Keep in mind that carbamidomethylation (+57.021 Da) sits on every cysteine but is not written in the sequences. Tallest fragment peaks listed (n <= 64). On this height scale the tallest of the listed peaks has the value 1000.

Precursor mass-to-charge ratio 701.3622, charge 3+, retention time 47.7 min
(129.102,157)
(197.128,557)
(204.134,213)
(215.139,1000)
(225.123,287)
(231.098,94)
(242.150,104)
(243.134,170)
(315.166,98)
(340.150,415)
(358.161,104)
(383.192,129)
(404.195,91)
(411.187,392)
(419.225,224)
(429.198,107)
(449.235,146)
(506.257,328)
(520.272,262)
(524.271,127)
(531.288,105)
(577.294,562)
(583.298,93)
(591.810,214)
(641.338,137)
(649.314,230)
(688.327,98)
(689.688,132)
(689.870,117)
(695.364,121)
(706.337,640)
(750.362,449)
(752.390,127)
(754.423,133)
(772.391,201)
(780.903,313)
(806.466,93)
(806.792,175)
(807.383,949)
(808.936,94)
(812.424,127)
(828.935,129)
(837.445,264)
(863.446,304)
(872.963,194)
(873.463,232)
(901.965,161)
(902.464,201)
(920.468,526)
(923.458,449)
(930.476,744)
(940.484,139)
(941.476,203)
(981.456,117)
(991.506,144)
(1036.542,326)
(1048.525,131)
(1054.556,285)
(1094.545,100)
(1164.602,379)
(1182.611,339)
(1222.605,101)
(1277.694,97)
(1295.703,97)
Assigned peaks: none
Peptide call: no peptide assigned

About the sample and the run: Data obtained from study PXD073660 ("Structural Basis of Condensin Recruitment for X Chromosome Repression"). Sample origin: Caenorhabditis elegans. Digestion of the proteins employed trypsin. The instrument in this experiment was Orbitrap Ascend.